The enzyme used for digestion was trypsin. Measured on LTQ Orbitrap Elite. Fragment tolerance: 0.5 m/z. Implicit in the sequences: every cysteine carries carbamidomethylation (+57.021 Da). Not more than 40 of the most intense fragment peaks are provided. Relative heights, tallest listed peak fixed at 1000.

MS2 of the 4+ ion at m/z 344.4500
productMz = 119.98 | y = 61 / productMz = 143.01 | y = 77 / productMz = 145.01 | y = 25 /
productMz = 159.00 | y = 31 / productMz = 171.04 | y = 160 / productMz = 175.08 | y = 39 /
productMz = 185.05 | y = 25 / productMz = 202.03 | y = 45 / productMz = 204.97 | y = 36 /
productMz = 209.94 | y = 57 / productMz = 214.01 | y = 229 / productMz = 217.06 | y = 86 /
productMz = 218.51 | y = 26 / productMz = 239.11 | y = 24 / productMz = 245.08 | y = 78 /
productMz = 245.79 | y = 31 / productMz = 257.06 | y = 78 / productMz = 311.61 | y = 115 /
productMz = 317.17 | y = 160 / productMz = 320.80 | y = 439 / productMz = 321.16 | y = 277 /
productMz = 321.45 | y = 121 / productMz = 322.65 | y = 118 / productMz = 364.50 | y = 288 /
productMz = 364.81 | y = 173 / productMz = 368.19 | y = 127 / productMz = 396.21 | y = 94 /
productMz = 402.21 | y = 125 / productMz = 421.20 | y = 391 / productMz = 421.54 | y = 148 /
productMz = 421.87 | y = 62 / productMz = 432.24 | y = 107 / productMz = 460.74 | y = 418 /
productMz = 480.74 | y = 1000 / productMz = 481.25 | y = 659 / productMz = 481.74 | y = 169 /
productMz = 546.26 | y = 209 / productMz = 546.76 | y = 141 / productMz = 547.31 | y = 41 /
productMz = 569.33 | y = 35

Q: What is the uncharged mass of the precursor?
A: Mass (neutral) 1373.771 Da, computed as (m/z − 1.00728) × 4.

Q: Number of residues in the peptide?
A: Residues: 13.

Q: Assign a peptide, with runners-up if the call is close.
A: IGIMPGAIHRPGR, 99%

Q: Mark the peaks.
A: {"171.04": "b2", "175.08": "y1", "311.61": "y5++ or b7-H2O++", "320.80": "b7++", "364.81": "y10+++", "368.19": "y6++ or b8-H2O++", "421.20": "y12+++", "432.24": "y8++", "480.74": "y9++", "546.26": "y10++", "569.33": "b6"}

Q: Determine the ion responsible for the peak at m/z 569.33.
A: The peak at m/z 569.33 is b6: the first 6 residues (IGIMPG), charge 1+.

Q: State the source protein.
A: Succinate--CoA ligase [ADP-forming] subunit alpha (sucD, A0A1E7YTK5), residues 135 to 147.

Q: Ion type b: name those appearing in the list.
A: b2, b6 and b7.